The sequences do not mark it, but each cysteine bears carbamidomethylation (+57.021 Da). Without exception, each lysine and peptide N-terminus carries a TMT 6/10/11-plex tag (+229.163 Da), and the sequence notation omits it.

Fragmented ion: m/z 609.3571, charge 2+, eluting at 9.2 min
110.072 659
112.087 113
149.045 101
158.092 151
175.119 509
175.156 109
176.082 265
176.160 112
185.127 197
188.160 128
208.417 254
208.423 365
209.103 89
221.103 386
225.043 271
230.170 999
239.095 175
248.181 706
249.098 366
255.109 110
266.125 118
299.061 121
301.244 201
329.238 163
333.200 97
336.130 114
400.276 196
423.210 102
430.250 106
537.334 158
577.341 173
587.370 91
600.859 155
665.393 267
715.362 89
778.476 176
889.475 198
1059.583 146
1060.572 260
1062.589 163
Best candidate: VAHQLHQR
Posterior probability: 99%
Also possible: nothing close
Chemical formula: C50[13C]4H89N18[15N]O13
Calculated monoisotopic mass: 1216.6992 Da
Precursor error: +0.4 ppm
Intensity explained: 44%
Bond coverage: 6 of 7
Organism: Homo sapiens
Neutral mass: 1216.700 Da
What each peak is: 110.072 (Imm-H); 112.087 (Imm-R-NH3); 158.092 (y1-NH3); 175.119 (y1); 230.170 (cleaved tag); 301.244 (a1); 329.238 (b1); 333.200 (b4 2+); 400.276 (b2); 423.210 (y3-NH3); 537.334 (b3); 665.393 (b4); 778.476 (b5); 889.475 (y7)

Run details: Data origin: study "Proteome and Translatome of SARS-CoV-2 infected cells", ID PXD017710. The sample was taken from Homo sapiens. Recorded for this sample: run type: fraction series; material: cells; fraction: 4. Digestion enzyme: trypsin. Which instrument and fragmentation? Q Exactive HF and HCD.